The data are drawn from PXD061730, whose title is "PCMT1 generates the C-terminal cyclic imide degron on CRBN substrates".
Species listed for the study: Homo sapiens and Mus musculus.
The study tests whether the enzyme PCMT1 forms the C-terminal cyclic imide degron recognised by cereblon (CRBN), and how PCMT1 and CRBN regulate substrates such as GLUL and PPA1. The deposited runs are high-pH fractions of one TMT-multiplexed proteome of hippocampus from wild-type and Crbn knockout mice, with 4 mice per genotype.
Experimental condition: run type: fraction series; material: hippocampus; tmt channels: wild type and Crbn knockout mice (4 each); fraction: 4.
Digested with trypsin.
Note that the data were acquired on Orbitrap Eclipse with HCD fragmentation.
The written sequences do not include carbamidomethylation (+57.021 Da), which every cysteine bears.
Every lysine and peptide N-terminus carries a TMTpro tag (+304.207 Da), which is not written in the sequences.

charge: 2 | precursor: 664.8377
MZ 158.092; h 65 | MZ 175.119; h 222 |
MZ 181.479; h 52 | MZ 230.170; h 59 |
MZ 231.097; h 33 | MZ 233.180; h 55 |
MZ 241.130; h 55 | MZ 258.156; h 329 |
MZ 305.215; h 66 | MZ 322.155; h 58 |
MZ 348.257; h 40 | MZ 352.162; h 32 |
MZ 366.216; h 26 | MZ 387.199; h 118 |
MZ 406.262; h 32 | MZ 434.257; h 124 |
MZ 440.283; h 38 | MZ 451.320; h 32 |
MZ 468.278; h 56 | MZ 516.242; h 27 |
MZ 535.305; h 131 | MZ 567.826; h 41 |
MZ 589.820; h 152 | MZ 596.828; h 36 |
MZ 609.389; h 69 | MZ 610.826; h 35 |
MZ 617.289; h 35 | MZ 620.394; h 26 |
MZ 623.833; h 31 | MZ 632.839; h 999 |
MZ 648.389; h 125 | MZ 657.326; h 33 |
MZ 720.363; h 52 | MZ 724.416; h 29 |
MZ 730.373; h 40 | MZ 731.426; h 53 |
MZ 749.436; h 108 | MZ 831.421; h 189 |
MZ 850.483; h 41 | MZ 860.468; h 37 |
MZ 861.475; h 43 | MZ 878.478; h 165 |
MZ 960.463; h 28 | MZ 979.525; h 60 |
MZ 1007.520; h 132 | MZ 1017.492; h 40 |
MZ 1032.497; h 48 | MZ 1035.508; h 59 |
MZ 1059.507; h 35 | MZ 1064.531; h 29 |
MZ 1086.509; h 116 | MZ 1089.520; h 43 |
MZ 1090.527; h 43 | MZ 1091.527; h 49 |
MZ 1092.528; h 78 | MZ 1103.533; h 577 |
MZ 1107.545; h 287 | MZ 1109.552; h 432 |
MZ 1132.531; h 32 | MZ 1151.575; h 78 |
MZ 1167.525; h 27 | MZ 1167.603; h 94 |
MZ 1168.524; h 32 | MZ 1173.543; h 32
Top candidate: ETLTEEM(+15.99)R
Estimated probability: 0.99
Competing matches: none
PTMs: oxidation on M7; Explained intensity: 50%; From protein: Protein phosphatase 1 regulatory subunit 21 (Ppp1r21, Q3TDD9); Residues the ladder does not order: none
Fragment ions:
175.119 → y1 +R
322.155 → y2 +M(+15.99)
434.257 → b1 +E
535.305 → b2 +T
648.389 → b3 +L
749.436 → b4 +T
878.478 → b5 +E
1007.520 → b6 +E
158.092 → y1-NH3
258.156 → y2-CH4SO
387.199 → y3-CH4SO
516.242 → y4-CH4SO
617.289 → y5-CH4SO
730.373 → y6-CH4SO
831.421 → y7-CH4SO
731.426 → b4-H2O
860.468 → b5-H2O
406.262 → a1
620.394 → a3
850.483 → a5
979.525 → a6
632.839 → p-CH4SO 2+
305.215 → intact tag